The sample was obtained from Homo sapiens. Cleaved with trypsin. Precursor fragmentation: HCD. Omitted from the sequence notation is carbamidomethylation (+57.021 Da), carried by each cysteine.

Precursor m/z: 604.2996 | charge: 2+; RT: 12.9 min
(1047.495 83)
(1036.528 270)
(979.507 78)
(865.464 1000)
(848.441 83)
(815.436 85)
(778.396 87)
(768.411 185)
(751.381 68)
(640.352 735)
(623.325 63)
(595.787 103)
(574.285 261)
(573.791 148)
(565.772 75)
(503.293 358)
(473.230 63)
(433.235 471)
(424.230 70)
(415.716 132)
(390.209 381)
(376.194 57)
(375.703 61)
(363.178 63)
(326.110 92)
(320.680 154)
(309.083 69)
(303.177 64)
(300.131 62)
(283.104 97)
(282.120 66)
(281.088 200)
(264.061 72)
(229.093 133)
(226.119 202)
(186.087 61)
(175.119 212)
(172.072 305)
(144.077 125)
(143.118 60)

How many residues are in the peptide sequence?
10 amino acid residues.

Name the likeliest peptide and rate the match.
{"(+43.01)-QGNPQHLSQR": 0.99}

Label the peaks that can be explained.
144.077,a1
172.072,b1
175.119,y1
226.119,internal PQ
229.093,b2
303.177,y2
320.680,y5++
326.110,b3-NH3
363.178,internal PQH
375.703,y6-H2O++
376.194,y6-NH3++
390.209,y3
424.230,y7-H2O++
433.235,y7++
503.293,y4
595.787,precursor-NH3++
623.325,y5-NH3
640.352,y5
751.381,y6-NH3
768.411,y6
848.441,y7-NH3
865.464,y7
979.507,y8
1036.528,y9

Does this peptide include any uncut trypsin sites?
There are none.

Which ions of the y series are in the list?
y1, y2, y3, y4, y5, y6, y7, y8 and y9.